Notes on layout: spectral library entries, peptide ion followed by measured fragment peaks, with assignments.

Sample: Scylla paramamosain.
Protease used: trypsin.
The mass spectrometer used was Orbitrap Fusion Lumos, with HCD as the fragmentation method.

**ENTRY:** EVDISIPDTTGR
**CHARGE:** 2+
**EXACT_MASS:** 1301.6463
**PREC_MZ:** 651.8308
        m/z intensidade  atribuição
===================================
    846.431          28          y8
    759.400           8          y7
    646.316          51          y6
    629.288          12      y6-NH3
    434.236          54          y4
    359.028          11
    326.134          21      b3-H2O
    316.150           9          a3
    314.135          10 internal PDT
    309.043           7
    300.119           9
    298.140          14
    294.055           7
    270.109           7
    255.145           8
    244.093           7
    240.097           7
    237.134          10
    235.082           9
    231.113           7
    229.118          11          b2
    226.119           9
    215.114           8      y2-NH3
    213.087          24
    212.103          14
    211.108          31      b2-H2O
    201.123          82          a2
    199.071           8
    197.128           8
    187.144           8
    185.092          10
    183.149           8
    183.113          63
    178.302          63
    175.119          78          y1
    173.128          18
    171.113           8
    171.076           7
    167.081           9
    166.061           7
    159.091           8
    159.076           9
    158.092          31      y1-NH3
    155.118          10
    155.081           8
    147.113           9
    143.118           9
    141.102           8
    139.086           7
    138.091           8
    136.076          58
    130.086           9
    129.102          60
    129.066           8
    127.087          20
    123.081          15
    120.081          53
    116.070          10
    115.087          16
    112.087          22 R-NH3 immonium
    110.071         100
    109.065           8
    102.055          26          a1
    101.071          15
//
Match confidence: 0.99

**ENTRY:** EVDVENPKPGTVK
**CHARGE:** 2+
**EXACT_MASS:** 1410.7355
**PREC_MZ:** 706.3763
        m/z intensidade  atribuição
===================================
    811.357          11
    726.452          20          y7
    724.408           9
    689.326          11
    688.341          17
    662.325          72
    651.170          20
    649.170          11
    645.300          16
    627.287          10
    620.817          11
    619.828          26
    613.827          15
    501.303          98          y5
    483.292          24      y5-H2O
    397.208          10
    355.197          21 internal PGTV
    344.145          23          b3
    337.187          21
    327.202          12
    327.166           8
    326.135          54      b3-H2O
    322.187          43
    311.172           9
    310.139          12
    309.192          12
    306.145          10
    305.161          12
    284.124          14
    256.129          37 internal PGT
    246.181           8          y2
    244.093          11
    238.119          21 internal PGT-H2O
    229.118          17          b2
    226.155          70
    226.119          14
    226.082          10
    215.103          21
    212.103          14
    212.049          11
    211.108          43      b2-H2O
    201.123         100          a2
    199.108           9
    187.108          35
    184.054          17
    183.113          58
    181.061          12
    178.305          49
    175.119          75
    158.092          22
    157.097          10
    156.102          12
    155.082          21
    147.113          31          y1
    136.076          17
    130.086          29      y1-NH3
    129.102          90      y1-H2O
    127.087          21
    120.081          13
    116.071           8
    115.087          16
    112.087          13
    110.071          27
    102.055          20          a1
//
Match confidence: 0.99

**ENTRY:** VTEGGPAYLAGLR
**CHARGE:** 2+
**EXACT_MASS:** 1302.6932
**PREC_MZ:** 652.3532
        m/z intensidade  atribuição
===================================
    974.540          20         y10
    860.499          11          y8
    806.451          20
    692.410          13          y6
    662.362          11
    529.346          13          y5
    411.073           8
    359.029           9
    325.187           8
    322.050          15
    303.177          11
    268.165          10
    255.145          12
    252.044           8
    240.134           8
    235.083          15
    232.140           8
    227.102           8
    226.119          14 internal GPA
    215.139           9
    213.087          11
    212.103          15 internal GGP
    211.107           9
    203.102          11
    201.123          23          b2
    199.071           8
    197.128          10
    187.144           8
    186.087           8
    185.092          11
    183.149          11
    183.113          20      b2-H2O
    178.306          33
    178.300          24
    175.119          87          y1
    173.129          20          a2
    171.113           9
    171.076           9
    169.133          12
    169.097          13
    169.086          24
    159.092           9
    158.092          29      y1-NH3
    157.097           8
    155.082          14
    147.113          11
    143.118           9
    141.102          15
    139.075           8
    136.076          58  Y immonium
    130.086          12
    129.102          71
    128.107          10
    127.087          35
    123.080          29
    120.081          55
    116.071          14
    115.087          15
    115.075           9
    112.087          15 R-NH3 immonium
    110.071         100
    109.065          13
    102.055          21  E immonium
    101.071          14
//
Match confidence: 0.99